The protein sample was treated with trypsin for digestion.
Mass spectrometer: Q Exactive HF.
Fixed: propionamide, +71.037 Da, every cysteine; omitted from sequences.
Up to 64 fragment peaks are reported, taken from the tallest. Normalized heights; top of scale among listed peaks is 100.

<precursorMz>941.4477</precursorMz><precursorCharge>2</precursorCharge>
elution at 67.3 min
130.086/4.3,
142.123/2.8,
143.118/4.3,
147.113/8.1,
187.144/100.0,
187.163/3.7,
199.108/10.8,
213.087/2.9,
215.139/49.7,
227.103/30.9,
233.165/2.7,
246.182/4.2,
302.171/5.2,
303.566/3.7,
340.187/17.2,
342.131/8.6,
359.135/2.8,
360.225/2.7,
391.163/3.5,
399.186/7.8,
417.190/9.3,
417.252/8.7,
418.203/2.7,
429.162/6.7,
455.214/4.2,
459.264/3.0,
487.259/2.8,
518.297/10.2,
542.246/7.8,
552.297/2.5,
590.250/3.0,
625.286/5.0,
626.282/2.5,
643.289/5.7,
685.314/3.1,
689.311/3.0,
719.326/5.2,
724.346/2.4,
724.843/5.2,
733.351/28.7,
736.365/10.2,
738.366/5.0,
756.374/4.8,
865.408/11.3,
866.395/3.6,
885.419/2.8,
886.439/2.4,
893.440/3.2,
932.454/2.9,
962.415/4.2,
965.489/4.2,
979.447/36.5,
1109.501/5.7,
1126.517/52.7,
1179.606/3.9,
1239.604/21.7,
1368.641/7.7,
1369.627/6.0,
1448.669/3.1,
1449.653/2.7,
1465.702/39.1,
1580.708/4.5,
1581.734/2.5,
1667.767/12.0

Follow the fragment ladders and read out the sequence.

From precursor m/z 941.4477 and charge 2+, the neutral mass comes to 1880.881 Da.

Reading from the C-terminal end, the y series starts at water plus a proton (19.018):
y1 147.113: +128.095 = K
y2 246.182: +99.069 = V
y3 360.225: +114.043 = N
y4 417.252: +57.027 = G
y5 518.297: +101.045 = T
y(n) 736.365: +218.068 = possibly A + M(+15.99), or M + S (order not shown)
y(n) 865.408: +129.043 = E
y(n) 979.447: +114.039 = N
y(n) 1126.517: +147.070 = F
y(n) 1239.604: +113.087 = L/I
y(n) 1368.641: +129.037 = E
y(n) 1465.702: +97.061 = P
y(n) 1667.767: +202.065 = possibly A + M, or D + S (order not shown)
Beyond the last y ion, up to the whole peptide (MH+): 214.12 = possibly L/I + T (order not shown)

b ladder, read from the N-terminal end, beginning with a proton (1.007):
b2 215.139: +214.132 = possibly L/I + T (order not shown)
b3 302.171: +87.032 = S
b(n) 643.289: +341.118 = a stretch of undetermined residues
b(n) 756.374: +113.085 = L/I

Joining the ladders at b 302.171 and y 1465.702: 115.02 = D

That gives <214.132>SDPELFNE<218.068>TGNVK; these steps do not settle the rest. L is written for L/I.

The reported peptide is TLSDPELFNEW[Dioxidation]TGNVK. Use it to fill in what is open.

TL accounts for the 214.132 gap (calc. 214.132).
W[Dioxidation] accounts for the 218.068 gap (calc. 218.069).
The peptide's calculated mass is 1880.879 Da.

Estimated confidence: fairly high, 90%
Assigned peaks:
m/z 147.113: y1
m/z 246.182: y2
m/z 360.225: y3
m/z 417.252: y4
m/z 518.297: y5
m/z 736.365: y6
m/z 865.408: y7
m/z 979.447: y8
m/z 1126.517: y9
m/z 1239.604: y10
m/z 1368.641: y11
m/z 1465.702: y12
m/z 733.351: y12++
m/z 1580.708: y13
m/z 1667.767: y14
m/z 215.139: b2
m/z 302.171: b3
m/z 643.289: b6
m/z 756.374: b7
m/z 130.086: y1-NH3
m/z 719.326: y6-NH3
m/z 962.415: y8-NH3
m/z 1109.501: y9-NH3
m/z 1448.669: y12-NH3
m/z 724.346: y12-H2O++
m/z 724.843: y12-NH3++
m/z 399.186: b4-H2O
m/z 625.286: b6-H2O
m/z 738.366: b7-H2O
m/z 187.144: a2
m/z 932.454: precursor-H2O++
m/z 199.108: int(PE-CO)
m/z 213.087: int(DP)
m/z 227.103: int(PE)
m/z 340.187: int(PEL)
m/z 342.131: int(DPE)
m/z 391.163: int(FNE)
m/z 429.162: int(SDPE)
m/z 455.214: int(DPEL)
m/z 487.259: int(PELF)